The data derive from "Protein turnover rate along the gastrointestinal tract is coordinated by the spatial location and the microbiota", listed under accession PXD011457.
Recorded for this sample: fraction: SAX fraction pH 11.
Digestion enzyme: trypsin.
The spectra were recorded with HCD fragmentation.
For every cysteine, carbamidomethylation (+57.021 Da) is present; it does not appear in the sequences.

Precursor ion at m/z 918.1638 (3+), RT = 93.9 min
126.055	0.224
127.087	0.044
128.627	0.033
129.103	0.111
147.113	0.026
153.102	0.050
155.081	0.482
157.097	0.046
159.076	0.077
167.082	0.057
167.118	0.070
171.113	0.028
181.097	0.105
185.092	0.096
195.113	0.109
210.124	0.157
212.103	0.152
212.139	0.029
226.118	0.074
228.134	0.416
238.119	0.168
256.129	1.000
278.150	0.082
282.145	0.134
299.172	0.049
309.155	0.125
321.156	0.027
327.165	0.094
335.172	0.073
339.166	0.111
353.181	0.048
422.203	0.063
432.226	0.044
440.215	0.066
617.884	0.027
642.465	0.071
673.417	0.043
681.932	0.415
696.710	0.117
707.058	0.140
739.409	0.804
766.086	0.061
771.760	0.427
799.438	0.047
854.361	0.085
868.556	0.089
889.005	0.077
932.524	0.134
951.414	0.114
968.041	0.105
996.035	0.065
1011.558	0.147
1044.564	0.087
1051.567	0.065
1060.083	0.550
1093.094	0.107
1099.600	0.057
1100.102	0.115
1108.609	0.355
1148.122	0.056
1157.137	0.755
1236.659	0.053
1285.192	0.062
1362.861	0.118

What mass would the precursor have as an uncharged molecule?
2751.470 Da, from (m/z − 1.00728) × 3.

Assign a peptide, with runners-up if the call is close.
(+42.01)-AAPGTPPPSASGGGGGEPRQLPELIRLK (high)

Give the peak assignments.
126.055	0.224 unassigned
127.087	0.044 unassigned
128.627	0.033 unassigned
129.103	0.111 y1-H2O
147.113	0.026 y1
153.102	0.050 unassigned
155.081	0.482 unassigned
157.097	0.046 a2
159.076	0.077 unassigned
167.082	0.057 b2-H2O
167.118	0.070 unassigned
171.113	0.028 unassigned
181.097	0.105 unassigned
185.092	0.096 b2
195.113	0.109 unassigned
210.124	0.157 unassigned
212.103	0.152 unassigned
212.139	0.029 unassigned
226.118	0.074 internal APG
228.134	0.416 unassigned
238.119	0.168 internal PGT-H2O
256.129	1.000 internal PGT
278.150	0.082 unassigned
282.145	0.134 b3
299.172	0.049 unassigned
309.155	0.125 unassigned
321.156	0.027 b4-H2O
327.165	0.094 internal APGT
335.172	0.073 unassigned
339.166	0.111 b4
353.181	0.048 internal PGTP
422.203	0.063 b5-H2O
432.226	0.044 unassigned
440.215	0.066 b5
617.884	0.027 unassigned
642.465	0.071 y5
673.417	0.043 y11-NH3^2
681.932	0.415 y11^2
696.710	0.117 unassigned
707.058	0.140 unassigned
739.409	0.804 unassigned
766.086	0.061 unassigned
771.760	0.427 unassigned
799.438	0.047 unassigned
854.361	0.085 unassigned
868.556	0.089 y7
889.005	0.077 y17^2
932.524	0.134 y18^2
951.414	0.114 unassigned
968.041	0.105 y19^2
996.035	0.065 unassigned
1011.558	0.147 y20^2
1044.564	0.087 unassigned
1051.567	0.065 y21-NH3^2
1060.083	0.550 y21^2
1093.094	0.107 unassigned
1099.600	0.057 y22-H2O^2
1100.102	0.115 y22-NH3^2
1108.609	0.355 y22^2
1148.122	0.056 y23-H2O^2
1157.137	0.755 y23^2
1236.659	0.053 unassigned
1285.192	0.062 unassigned
1362.861	0.118 y11

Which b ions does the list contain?
b2, b3, b4 and b5.

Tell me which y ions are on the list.
y1, y5, y7, y11, y17, y18, y19, y20, y21, y22 and y23.

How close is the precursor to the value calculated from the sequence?
Theoretical m/z = 918.1629, thus error = +1.0 ppm.